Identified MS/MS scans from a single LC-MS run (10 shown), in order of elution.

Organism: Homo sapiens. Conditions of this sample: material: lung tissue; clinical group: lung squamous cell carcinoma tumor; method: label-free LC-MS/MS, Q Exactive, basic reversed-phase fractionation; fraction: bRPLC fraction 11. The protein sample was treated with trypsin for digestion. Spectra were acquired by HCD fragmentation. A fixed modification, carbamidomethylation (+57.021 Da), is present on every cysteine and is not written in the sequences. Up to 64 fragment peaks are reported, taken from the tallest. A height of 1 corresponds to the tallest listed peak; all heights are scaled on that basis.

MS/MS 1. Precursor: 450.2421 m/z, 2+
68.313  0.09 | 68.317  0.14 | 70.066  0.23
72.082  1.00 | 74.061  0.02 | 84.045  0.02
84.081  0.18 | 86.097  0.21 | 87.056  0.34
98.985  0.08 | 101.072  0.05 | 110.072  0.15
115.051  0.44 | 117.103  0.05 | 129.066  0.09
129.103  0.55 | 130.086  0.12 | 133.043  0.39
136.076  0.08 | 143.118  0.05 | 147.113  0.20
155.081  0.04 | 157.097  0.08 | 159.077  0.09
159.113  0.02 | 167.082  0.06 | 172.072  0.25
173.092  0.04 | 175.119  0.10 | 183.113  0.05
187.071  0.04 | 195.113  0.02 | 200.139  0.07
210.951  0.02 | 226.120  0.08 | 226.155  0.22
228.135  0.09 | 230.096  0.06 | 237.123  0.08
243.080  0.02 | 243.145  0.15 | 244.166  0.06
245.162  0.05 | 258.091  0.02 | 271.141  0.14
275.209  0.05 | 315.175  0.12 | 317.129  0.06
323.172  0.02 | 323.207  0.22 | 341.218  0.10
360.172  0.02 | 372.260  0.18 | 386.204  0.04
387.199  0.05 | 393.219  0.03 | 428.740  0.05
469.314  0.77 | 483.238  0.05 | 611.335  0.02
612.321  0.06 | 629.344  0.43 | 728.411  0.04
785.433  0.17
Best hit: [Carbamyl]-AGVCPPKK
Certainty: 99%
Calculated monoisotopic mass: 898.4695 Da | Taxon: Homo sapiens | Order taken from the database: none
Fragment assignments:
| m/z | ion |
|---|---|
| 147.11 | y1 |
| 275.21 | y2 |
| 372.26 | y3 |
| 469.31 | y4 |
| 629.34 | y5 |
| 315.18 | y5++ |
| 728.41 | y6 |
| 785.43 | y7 |
| 393.22 | y7++ |
| 115.05 | b1 |
| 172.07 | b2 |
| 271.14 | b3 |
| 129.10 | y1-H2O |
| 130.09 | y1-NH3 |
| 612.32 | y5-NH3 |
| 87.06 | a1 |
| 243.15 | a3 |
| 157.10 | internal GV |
| 195.11 | internal PP |
| 226.16 | internal PK |
| 230.10 | internal CP-CO |
| 258.09 | internal CP |
| 317.13 | internal GVC |
| 323.21 | internal PPK |
| 483.24 | internal CPPK |
| 70.07 | P immonium |
| 72.08 | V immonium |
| 84.08 | K-NH3 immonium |
| 133.04 | C(cam) immonium |

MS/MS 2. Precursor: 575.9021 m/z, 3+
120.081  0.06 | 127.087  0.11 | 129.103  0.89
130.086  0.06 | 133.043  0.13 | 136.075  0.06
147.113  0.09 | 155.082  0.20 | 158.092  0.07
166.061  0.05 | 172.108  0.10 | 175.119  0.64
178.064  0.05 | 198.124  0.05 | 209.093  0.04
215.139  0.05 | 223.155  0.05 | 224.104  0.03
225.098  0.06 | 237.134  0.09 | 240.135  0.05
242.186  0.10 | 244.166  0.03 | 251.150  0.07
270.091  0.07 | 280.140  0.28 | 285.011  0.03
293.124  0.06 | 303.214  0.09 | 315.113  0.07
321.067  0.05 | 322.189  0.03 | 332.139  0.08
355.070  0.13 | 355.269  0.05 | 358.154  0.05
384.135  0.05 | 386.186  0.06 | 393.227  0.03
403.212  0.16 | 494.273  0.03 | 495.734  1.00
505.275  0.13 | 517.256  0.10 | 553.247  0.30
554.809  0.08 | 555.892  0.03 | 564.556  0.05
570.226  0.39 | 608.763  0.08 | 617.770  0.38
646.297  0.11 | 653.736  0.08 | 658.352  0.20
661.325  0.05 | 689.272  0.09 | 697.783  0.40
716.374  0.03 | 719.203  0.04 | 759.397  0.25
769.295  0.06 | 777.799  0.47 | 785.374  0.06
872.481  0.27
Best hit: [Carbamyl]-KCCEDGMRENPMR
Certainty: 99%
Calculated monoisotopic mass: 1724.6851 Da | Taxon: Homo sapiens | Order taken from the database: G6-R8, P11-M12
Fragment assignments:
| m/z | ion |
|---|---|
| 175.12 | y1 |
| 403.21 | y3 |
| 517.26 | y4 |
| 646.30 | y5 |
| 495.73 | y8++ |
| 553.25 | y9++ |
| 617.77 | y10++ |
| 697.78 | y11++ |
| 777.80 | y12++ |
| 172.11 | b1 |
| 332.14 | b2 |
| 158.09 | y1-NH3 |
| 386.19 | y3-NH3 |
| 785.37 | y6-NH3 |
| 608.76 | y10-H2O++ |
| 689.27 | y11-NH3++ |
| 315.11 | b2-NH3 |
| 653.74 | b10-NH3++ |
| 570.23 | prec-NH3+++ |
| 321.07 | internal CC |
| 133.04 | C(cam) immonium |

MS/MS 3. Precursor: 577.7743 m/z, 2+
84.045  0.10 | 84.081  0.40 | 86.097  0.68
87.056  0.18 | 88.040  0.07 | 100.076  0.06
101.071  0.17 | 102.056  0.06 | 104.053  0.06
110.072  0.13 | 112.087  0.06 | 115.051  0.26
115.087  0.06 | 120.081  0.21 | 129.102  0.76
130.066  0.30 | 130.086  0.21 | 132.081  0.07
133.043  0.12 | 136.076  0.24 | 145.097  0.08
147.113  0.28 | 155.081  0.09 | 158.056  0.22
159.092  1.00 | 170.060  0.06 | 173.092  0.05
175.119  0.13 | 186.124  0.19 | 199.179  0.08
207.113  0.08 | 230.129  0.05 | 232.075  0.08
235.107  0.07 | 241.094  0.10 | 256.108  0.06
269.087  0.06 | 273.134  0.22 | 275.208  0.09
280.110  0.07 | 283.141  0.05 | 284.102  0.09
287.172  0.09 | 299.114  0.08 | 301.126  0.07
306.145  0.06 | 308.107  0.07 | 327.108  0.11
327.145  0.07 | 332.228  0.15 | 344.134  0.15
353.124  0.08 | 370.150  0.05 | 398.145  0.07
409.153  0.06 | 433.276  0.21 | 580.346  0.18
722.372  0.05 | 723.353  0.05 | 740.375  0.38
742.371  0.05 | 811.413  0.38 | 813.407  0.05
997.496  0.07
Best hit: [Carbamyl]-NWACFTGKK
Certainty: 99%
Calculated monoisotopic mass: 1153.5339 Da | Taxon: Homo sapiens | Order taken from the database: none
Fragment assignments:
| m/z | ion |
|---|---|
| 147.11 | y1 |
| 275.21 | y2 |
| 332.23 | y3 |
| 433.28 | y4 |
| 580.35 | y5 |
| 740.38 | y6 |
| 811.41 | y7 |
| 997.50 | y8 |
| 158.06 | b1 |
| 344.13 | b2 |
| 129.10 | y1-H2O |
| 130.09 | y1-NH3 |
| 722.37 | y6-H2O |
| 723.35 | y6-NH3 |
| 327.11 | b2-NH3 |
| 398.15 | b3-NH3 |
| 287.17 | internal TGK |
| 306.15 | internal FTG |
| 409.15 | internal CFT |
| 84.08 | K-NH3 immonium |
| 87.06 | N immonium |
| 120.08 | F immonium |
| 133.04 | C(cam) immonium |
| 159.09 | W immonium |

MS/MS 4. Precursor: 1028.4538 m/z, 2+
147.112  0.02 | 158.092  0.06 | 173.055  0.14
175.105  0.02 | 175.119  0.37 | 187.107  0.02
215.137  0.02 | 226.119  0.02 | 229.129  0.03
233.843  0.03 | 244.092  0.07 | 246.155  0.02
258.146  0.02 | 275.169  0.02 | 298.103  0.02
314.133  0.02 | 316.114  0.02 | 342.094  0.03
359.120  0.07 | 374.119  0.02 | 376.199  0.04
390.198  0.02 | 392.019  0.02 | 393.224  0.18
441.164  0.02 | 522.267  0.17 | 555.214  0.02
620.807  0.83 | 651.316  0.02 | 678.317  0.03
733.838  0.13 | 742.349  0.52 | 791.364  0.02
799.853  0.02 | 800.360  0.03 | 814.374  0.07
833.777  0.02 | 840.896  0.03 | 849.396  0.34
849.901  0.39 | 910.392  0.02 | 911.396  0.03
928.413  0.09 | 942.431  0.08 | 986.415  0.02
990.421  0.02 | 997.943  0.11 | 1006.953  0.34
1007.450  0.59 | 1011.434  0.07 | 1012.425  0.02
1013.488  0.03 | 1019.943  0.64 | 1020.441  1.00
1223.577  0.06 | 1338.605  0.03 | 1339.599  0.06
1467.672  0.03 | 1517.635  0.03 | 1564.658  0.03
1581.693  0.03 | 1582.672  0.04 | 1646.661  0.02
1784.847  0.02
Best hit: [Carbamyl]-EADVDQDGRVNYEEFAR
Certainty: 99%
Calculated monoisotopic mass: 2054.8930 Da | Taxon: Homo sapiens | Order taken from the database: V4-D5, G8-V10
Fragment assignments:
| m/z | ion |
|---|---|
| 175.12 | y1 |
| 246.16 | y2 |
| 393.22 | y3 |
| 522.27 | y4 |
| 651.32 | y5 |
| 814.37 | y6 |
| 928.41 | y7 |
| 620.81 | y10++ |
| 678.32 | y11++ |
| 742.35 | y12++ |
| 849.40 | y14++ |
| 942.43 | y16++ |
| 173.06 | b1 |
| 244.09 | b2 |
| 359.12 | b3 |
| 158.09 | y1-NH3 |
| 229.13 | y2-NH3 |
| 376.20 | y3-NH3 |
| 911.40 | y7-NH3 |
| 1223.58 | y10-NH3 |
| 1338.61 | y11-NH3 |
| 733.84 | y12-NH3++ |
| 1581.69 | y13-NH3 |
| 1646.66 | b14-NH3 |
| 1019.94 | prec-NH3++ |
| 849.90 | y14++ isotope |
| 1020.44 | prec-NH3++ isotope |

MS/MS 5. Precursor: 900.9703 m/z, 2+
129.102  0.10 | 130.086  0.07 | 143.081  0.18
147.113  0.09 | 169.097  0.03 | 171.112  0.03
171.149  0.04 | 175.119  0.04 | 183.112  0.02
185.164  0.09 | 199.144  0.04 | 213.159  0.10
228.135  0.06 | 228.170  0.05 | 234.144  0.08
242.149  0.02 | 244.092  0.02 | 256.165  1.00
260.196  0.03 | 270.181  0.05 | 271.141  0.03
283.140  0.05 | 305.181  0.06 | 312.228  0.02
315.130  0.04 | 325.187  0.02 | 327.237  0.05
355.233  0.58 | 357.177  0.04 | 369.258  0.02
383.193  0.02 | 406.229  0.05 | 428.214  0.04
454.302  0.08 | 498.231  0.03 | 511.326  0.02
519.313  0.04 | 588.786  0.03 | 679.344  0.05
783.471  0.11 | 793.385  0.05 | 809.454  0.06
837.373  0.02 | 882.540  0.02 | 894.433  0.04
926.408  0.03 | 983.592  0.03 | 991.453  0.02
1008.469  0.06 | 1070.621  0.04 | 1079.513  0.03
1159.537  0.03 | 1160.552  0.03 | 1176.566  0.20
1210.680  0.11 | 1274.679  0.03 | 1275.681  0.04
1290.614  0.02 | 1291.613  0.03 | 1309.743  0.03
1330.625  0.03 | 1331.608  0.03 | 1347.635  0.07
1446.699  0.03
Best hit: [Carbamyl]-VIVVGNPANTNCLTASK
Certainty: 99%
Calculated monoisotopic mass: 1799.9200 Da | Taxon: Homo sapiens | Order taken from the database: none
Fragment assignments:
| m/z | ion |
|---|---|
| 147.11 | y1 |
| 234.14 | y2 |
| 305.18 | y3 |
| 406.23 | y4 |
| 519.31 | y5 |
| 679.34 | y6 |
| 793.39 | y7 |
| 894.43 | y8 |
| 1008.47 | y9 |
| 1079.51 | y10 |
| 1176.57 | y11 |
| 588.79 | y11++ |
| 1290.61 | y12 |
| 1347.64 | y13 |
| 1446.70 | y14 |
| 143.08 | b1 |
| 256.17 | b2 |
| 355.23 | b3 |
| 454.30 | b4 |
| 511.33 | b5 |
| 129.10 | y1-H2O |
| 130.09 | y1-NH3 |
| 991.45 | y9-NH3 |
| 1159.54 | y11-NH3 |
| 228.17 | a2 |
| 327.24 | a3 |
| 169.10 | internal PA |
| 171.15 | internal VV-CO |
| 185.16 | internal IV-CO |
| 199.14 | internal VV |
| 213.16 | internal IV |
| 271.14 | internal VGN |
| 283.14 | internal NPA |
| 312.23 | internal IVV |
| 498.23 | internal PANTN |
| 1291.61 | y12 isotope |

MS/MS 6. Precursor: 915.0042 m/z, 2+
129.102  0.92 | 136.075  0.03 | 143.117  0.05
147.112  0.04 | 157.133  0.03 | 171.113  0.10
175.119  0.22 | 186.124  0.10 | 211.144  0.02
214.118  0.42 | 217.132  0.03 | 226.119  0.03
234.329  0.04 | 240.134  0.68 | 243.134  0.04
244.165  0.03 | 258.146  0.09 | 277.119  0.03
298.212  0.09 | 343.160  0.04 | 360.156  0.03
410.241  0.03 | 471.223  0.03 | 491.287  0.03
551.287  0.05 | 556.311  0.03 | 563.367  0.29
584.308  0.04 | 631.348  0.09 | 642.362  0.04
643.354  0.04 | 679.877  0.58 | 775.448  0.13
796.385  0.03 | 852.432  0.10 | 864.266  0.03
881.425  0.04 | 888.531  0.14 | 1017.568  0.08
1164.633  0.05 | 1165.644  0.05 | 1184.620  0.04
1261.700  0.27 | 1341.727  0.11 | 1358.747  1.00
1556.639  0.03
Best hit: [Carbamyl]-GIEKPPFELPDFIKR
Certainty: 99%
Calculated monoisotopic mass: 1827.9883 Da | Taxon: Homo sapiens | Order taken from the database: G1-I2, P10-D11, F12-K14
Fragment assignments:
| m/z | ion |
|---|---|
| 175.12 | y1 |
| 563.37 | y4 |
| 775.45 | y6 |
| 888.53 | y7 |
| 1017.57 | y8 |
| 1164.63 | y9 |
| 1261.70 | y10 |
| 631.35 | y10++ |
| 1358.75 | y11 |
| 679.88 | y11++ |
| 214.12 | b2 |
| 343.16 | b3 |
| 1341.73 | y11-NH3 |
| 551.29 | b5-NH3 |
| 186.12 | a2 |
| 211.14 | internal LP |
| 240.13 | internal EK-H2O |
| 243.13 | internal IE |
| 258.15 | internal EK |
| 277.12 | internal FE |
| 360.16 | internal PDF |
| 471.22 | internal PPFE |
| 584.31 | internal PPFEL |
| 1165.64 | y9 isotope |

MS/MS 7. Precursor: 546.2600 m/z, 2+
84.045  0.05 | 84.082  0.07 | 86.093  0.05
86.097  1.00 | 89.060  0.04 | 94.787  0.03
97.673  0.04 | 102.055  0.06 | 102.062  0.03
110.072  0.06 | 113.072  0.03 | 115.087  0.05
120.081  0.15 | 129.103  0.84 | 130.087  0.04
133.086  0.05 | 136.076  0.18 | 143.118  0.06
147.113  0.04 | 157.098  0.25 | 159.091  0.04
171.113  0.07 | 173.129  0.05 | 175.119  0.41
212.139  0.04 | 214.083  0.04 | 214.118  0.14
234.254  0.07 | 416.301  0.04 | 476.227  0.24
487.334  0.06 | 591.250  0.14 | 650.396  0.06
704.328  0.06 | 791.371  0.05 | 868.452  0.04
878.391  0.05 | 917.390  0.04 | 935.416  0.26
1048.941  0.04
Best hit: [Carbamyl]-LGSSLDWDR
Certainty: 99%
Calculated monoisotopic mass: 1090.5043 Da | Taxon: Homo sapiens | Order taken from the database: W7-D8
Fragment assignments:
| m/z | ion |
|---|---|
| 175.12 | y1 |
| 476.23 | y3 |
| 591.25 | y4 |
| 704.33 | y5 |
| 791.37 | y6 |
| 878.39 | y7 |
| 935.42 | y8 |
| 157.10 | b1 |
| 214.12 | b2 |
| 917.39 | b8 |
| 129.10 | a1 |
| 86.10 | L/I immonium |
| 159.09 | W immonium |

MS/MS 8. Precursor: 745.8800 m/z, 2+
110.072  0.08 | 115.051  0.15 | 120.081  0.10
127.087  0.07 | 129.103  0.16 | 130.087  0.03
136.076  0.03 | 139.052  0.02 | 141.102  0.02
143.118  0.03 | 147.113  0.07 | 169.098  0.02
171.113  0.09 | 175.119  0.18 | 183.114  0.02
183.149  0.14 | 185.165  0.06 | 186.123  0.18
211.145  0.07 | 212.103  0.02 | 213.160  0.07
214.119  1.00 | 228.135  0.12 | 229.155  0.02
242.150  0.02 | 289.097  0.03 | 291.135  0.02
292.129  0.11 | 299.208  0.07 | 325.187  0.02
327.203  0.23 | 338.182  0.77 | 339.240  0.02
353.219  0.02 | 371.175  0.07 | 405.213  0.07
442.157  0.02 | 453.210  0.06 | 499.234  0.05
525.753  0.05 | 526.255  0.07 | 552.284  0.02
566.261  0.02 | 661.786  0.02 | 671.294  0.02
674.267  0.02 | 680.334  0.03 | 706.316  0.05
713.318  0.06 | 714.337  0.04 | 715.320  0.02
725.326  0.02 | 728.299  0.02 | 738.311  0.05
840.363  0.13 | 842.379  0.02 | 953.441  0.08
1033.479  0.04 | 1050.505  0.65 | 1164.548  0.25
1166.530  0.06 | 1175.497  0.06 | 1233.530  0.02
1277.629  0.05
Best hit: [Carbamyl]-AVLNPLCQVDYR
Certainty: 90%
Calculated monoisotopic mass: 1489.7347 Da | Order taken from the database: none
Fragment assignments:
| m/z | ion |
|---|---|
| 175.12 | y1 |
| 338.18 | y2 |
| 453.21 | y3 |
| 552.28 | y4 |
| 680.33 | y5 |
| 840.36 | y6 |
| 953.44 | y7 |
| 1050.51 | y8 |
| 525.75 | y8++ |
| 1164.55 | y9 |
| 1277.63 | y10 |
| 115.05 | b1 |
| 214.12 | b2 |
| 327.20 | b3 |
| 1033.48 | y8-NH3 |
| 186.12 | a2 |
| 299.21 | a3 |
| 183.15 | internal PL-CO |
| 185.17 | internal VL-CO |
| 211.15 | internal PL |
| 212.10 | internal NP |
| 213.16 | internal VL |
| 228.14 | internal LN |
| 289.10 | internal CQ |
| 325.19 | internal LNP |
| 371.18 | internal PLC |
| 499.23 | internal PLCQ |
| 136.08 | Y immonium |

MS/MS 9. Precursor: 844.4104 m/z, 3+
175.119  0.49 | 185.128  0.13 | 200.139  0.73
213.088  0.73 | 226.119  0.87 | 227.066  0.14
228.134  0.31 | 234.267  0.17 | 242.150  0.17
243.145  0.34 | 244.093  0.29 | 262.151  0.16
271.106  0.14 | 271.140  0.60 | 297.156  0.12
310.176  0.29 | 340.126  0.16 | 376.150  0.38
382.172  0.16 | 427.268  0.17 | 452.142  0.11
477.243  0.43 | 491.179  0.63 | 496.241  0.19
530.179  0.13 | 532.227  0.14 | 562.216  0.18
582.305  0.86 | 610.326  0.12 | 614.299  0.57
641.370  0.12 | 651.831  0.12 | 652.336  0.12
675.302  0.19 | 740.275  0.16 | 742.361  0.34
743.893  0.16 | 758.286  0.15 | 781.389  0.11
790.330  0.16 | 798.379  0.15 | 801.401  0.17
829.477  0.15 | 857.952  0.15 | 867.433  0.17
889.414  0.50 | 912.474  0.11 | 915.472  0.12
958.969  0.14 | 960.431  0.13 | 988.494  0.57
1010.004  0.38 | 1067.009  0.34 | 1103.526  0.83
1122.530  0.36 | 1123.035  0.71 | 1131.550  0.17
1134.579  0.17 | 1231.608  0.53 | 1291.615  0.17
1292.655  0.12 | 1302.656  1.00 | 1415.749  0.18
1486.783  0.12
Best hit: [Carbamyl]-NIQDTSDLDAIAKDVFQHSQSR
Certainty: 99%
Calculated monoisotopic mass: 2530.2048 Da | Taxon: Homo sapiens | Order taken from the database: N1-I2, D4-T5, S19-Q20
Fragment assignments:
| m/z | ion |
|---|---|
| 175.12 | y1 |
| 262.15 | y2 |
| 477.24 | y4 |
| 614.30 | y5 |
| 742.36 | y6 |
| 889.41 | y7 |
| 988.49 | y8 |
| 1103.53 | y9 |
| 1231.61 | y10 |
| 1302.66 | y11 |
| 651.83 | y11++ |
| 1415.75 | y12 |
| 1486.78 | y13 |
| 743.89 | y13++ |
| 801.40 | y14++ |
| 857.95 | y15++ |
| 915.47 | y16++ |
| 958.97 | y17++ |
| 1067.01 | y19++ |
| 271.14 | b2 |
| 1122.53 | y20-NH3++ |
| 382.17 | b3-NH3 |
| 243.15 | a2 |
| 185.13 | internal AI |
| 200.14 | internal AK |
| 242.15 | internal IQ |
| 244.09 | internal QD |
| 652.34 | y11++ isotope |
| 1123.04 | y20-NH3++ isotope |

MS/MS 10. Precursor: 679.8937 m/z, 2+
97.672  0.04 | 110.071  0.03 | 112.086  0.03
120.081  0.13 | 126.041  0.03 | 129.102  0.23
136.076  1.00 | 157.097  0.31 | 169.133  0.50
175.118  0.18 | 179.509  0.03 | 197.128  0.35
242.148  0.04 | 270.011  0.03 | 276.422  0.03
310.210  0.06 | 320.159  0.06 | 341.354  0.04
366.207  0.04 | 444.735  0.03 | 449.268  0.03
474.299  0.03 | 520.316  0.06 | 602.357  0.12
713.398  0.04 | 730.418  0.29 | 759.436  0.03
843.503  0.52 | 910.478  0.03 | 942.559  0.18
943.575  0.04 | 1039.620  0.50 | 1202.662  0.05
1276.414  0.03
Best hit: [Carbamyl]-LYPVLQQSLVR
Certainty: 99%
Calculated monoisotopic mass: 1357.7718 Da | Taxon: Homo sapiens | Order taken from the database: S8-V10
Fragment assignments:
| m/z | ion |
|---|---|
| 175.12 | y1 |
| 474.30 | y4 |
| 602.36 | y5 |
| 730.42 | y6 |
| 843.50 | y7 |
| 942.56 | y8 |
| 1039.62 | y9 |
| 520.32 | y9++ |
| 157.10 | b1 |
| 320.16 | b2 |
| 713.40 | y6-NH3 |
| 129.10 | a1 |
| 169.13 | internal PV-CO |
| 197.13 | internal PV |
| 242.15 | internal LQ |
| 310.21 | internal PVL |
| 112.09 | R-NH3 immonium |
| 136.08 | Y immonium |